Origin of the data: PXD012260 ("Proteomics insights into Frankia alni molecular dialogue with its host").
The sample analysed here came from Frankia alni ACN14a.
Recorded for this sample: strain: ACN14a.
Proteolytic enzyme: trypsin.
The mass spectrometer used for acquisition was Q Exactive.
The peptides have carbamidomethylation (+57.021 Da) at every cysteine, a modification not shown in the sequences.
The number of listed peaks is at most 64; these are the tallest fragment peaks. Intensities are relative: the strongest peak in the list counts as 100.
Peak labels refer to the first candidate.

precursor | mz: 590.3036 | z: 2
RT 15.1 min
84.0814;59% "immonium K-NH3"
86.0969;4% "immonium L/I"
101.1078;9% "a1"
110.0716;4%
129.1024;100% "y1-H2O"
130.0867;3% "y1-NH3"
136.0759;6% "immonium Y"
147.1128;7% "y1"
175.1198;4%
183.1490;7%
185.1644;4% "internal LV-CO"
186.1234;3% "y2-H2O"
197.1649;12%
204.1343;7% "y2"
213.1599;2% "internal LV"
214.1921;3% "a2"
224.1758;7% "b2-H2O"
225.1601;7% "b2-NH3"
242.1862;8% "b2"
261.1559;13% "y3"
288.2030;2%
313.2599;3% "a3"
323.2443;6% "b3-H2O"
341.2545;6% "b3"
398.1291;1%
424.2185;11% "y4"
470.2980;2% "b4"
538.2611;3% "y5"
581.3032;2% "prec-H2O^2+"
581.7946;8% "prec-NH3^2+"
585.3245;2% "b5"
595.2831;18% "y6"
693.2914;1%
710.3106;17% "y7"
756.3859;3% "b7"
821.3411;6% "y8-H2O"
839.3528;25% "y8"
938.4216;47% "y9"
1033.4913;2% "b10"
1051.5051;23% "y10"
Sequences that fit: {"KLVEDGNYGGK": 0.99}
Theoretical neutral mass: 1178.5932 Da
Error: -0.4 ppm
Bonds covered: 10 of 10
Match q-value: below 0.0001
Protein's organism: Frankia alni
Measured neutral mass: 1178.593 Da